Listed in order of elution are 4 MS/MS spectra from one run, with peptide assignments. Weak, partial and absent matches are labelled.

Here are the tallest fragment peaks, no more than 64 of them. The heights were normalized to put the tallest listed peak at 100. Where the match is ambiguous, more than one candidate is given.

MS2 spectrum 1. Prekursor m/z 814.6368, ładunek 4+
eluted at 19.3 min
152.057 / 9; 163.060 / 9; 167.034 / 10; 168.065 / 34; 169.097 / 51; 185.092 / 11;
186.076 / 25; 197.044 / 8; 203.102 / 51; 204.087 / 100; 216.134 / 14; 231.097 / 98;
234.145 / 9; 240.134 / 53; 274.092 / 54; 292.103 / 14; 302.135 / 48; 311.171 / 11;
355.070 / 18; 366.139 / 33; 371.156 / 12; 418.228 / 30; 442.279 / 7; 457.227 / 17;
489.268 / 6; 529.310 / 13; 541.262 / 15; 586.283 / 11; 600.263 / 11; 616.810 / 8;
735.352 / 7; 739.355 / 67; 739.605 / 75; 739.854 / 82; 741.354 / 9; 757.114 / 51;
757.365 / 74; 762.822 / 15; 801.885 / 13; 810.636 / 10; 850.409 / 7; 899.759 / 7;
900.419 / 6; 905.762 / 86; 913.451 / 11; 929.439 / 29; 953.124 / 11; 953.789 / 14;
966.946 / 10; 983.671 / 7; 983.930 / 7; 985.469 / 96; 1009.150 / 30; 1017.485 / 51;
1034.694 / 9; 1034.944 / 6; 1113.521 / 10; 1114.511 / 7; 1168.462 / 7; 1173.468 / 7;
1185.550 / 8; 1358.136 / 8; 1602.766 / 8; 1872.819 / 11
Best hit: TEAPAAPAAQETK(cam)SDGAPASDSKPGSSEAAPSSK (confidence 25%) or TEAPAAPAAQE(cam)TKSDGAPASDSKPGSSEAAPSSK (confidence 10%)
Same sequence; the site is what is uncertain.
Identified fragments, assuming the first: [(234.145, "y2"), (418.228, "y4"), (489.268, "y5"), (1017.485, "y11"), (616.810, "y13 2+"), (1602.766, "y17"), (801.885, "y17 2+"), (966.946, "y21 2+"), (1358.136, "y28 2+"), (905.762, "y28 3+"), (929.439, "y29 3+"), (953.124, "y30 3+"), (985.469, "y31 3+"), (739.355, "y31 4+"), (1009.150, "y32 3+"), (757.114, "y32 4+"), (231.097, "b2"), (302.135, "b3"), (541.262, "b6"), (216.134, "y2-H2O"), (203.102, "a2"), (240.134, "int(APA)"), (311.171, "int(APAA)"), (371.156, "int(PASD)"), (586.283, "int(PASDSK)"), (739.605, "y31 4+ isotope"), (739.854, "y31 4+ 2nd isotope"), (757.365, "y32 4+ isotope")]

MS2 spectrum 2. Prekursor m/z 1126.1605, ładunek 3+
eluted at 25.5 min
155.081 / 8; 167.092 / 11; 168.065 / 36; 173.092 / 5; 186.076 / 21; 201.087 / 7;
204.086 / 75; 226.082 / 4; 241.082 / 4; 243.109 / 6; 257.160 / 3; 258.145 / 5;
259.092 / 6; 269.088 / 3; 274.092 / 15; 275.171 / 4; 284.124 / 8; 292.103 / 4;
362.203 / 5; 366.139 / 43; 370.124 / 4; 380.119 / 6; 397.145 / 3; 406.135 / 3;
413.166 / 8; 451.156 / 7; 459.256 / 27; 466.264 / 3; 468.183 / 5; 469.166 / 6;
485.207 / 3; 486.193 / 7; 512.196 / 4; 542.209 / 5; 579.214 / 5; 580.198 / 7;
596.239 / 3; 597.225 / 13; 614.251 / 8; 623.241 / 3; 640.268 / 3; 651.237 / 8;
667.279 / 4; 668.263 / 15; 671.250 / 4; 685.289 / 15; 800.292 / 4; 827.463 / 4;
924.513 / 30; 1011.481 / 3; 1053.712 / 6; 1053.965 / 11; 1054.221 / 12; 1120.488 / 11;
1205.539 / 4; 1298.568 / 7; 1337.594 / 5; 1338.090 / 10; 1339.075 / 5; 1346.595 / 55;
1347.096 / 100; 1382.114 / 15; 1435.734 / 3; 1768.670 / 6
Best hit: no peptide assigned

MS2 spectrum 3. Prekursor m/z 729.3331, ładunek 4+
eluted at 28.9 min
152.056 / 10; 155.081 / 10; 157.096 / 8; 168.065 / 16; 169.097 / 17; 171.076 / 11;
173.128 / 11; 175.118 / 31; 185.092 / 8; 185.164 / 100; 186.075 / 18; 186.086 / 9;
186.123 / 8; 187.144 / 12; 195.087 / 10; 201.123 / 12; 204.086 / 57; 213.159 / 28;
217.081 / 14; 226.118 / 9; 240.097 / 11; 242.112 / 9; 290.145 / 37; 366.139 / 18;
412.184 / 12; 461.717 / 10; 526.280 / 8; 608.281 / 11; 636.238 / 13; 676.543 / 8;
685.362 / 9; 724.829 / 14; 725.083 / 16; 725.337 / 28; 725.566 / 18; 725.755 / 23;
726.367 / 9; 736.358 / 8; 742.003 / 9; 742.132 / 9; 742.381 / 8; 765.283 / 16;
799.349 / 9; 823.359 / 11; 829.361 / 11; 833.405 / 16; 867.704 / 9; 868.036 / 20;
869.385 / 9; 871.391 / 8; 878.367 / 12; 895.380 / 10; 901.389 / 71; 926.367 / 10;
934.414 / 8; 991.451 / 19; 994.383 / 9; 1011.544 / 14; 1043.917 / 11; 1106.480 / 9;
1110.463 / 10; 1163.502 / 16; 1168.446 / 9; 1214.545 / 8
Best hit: LVTDLTK(cam)VHTEC(cam)C(cam)HGDLLEC(cam)ADDR (confidence 60%) or LVTD(cam)LTKVHTEC(cam)C(cam)HGDLLEC(cam)ADDR (confidence 10%)
Same sequence; the site is what is uncertain.
Identified fragments, assuming the first: [(175.118, "y1"), (290.145, "y2"), (636.238, "y5"), (765.283, "y6"), (878.367, "y7"), (991.451, "y8"), (1106.480, "y9"), (1163.502, "y10"), (994.383, "y16 2+"), (1043.917, "y17 2+"), (829.361, "y20 3+"), (867.704, "y21 3+"), (901.389, "y22 3+"), (934.414, "y23 3+"), (213.159, "b2"), (185.164, "a2"), (724.829, "precursor-H2O 4+"), (725.083, "precursor-NH3 4+"), (173.128, "int(VT-CO)"), (195.087, "int(HG)"), (201.123, "int(VT)"), (217.081, "int(TD)"), (725.337, "precursor-NH3 4+ isotope"), (868.036, "y21 3+ isotope")]

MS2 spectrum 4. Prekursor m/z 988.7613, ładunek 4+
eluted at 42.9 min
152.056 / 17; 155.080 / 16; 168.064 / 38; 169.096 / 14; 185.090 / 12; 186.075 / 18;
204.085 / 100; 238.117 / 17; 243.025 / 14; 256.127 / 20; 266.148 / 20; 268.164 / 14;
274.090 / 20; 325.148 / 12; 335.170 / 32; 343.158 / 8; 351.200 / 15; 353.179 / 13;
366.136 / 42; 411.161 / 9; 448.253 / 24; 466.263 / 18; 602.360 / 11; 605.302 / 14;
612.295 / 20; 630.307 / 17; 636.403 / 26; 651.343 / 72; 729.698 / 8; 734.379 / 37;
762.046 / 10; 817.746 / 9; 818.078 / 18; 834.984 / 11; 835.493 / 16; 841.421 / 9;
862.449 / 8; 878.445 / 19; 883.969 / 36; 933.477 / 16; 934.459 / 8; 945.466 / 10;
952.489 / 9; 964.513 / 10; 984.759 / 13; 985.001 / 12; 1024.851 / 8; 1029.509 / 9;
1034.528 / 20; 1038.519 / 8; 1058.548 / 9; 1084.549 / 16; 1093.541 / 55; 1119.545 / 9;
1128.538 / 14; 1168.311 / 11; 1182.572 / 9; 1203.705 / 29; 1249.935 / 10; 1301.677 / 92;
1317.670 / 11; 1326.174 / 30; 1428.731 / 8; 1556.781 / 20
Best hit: SPASSSLPAFLPTTHSPPGPQQPPASLPGLTAQPLLS(ph)PK (confidence 80%)
Identified fragments: [(411.161, "y3"), (734.379, "y6"), (862.449, "y7"), (933.477, "y8"), (1034.528, "y9"), (1301.677, "y12"), (651.343, "y12 2+"), (883.969, "y17 2+"), (185.090, "b2"), (256.127, "b3"), (343.158, "b4"), (630.307, "b7"), (945.466, "b10"), (1058.548, "b11"), (1029.509, "b21 2+"), (1093.541, "b22 2+"), (1326.174, "b27 2+"), (636.403, "y6-H3PO4"), (835.493, "y8-H3PO4"), (1203.705, "y12-H3PO4"), (602.360, "y12-H3PO4 2+"), (834.984, "y17-H3PO4 2+"), (238.117, "b3-H2O"), (325.148, "b4-H2O"), (612.295, "b7-H2O"), (1084.549, "b22-H2O 2+"), (1317.670, "b27-NH3 2+"), (155.080, "int(PG)"), (169.096, "int(PA)"), (266.148, "int(PPA)"), (268.164, "int(LPG)"), (353.179, "int(PPAS)"), (466.263, "int(PPASL)"), (605.302, "int(PPGPQQ)")]

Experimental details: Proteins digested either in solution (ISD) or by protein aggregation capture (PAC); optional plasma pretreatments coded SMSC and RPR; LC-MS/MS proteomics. The protease here was trypsin. Precursors were fragmented using HCD.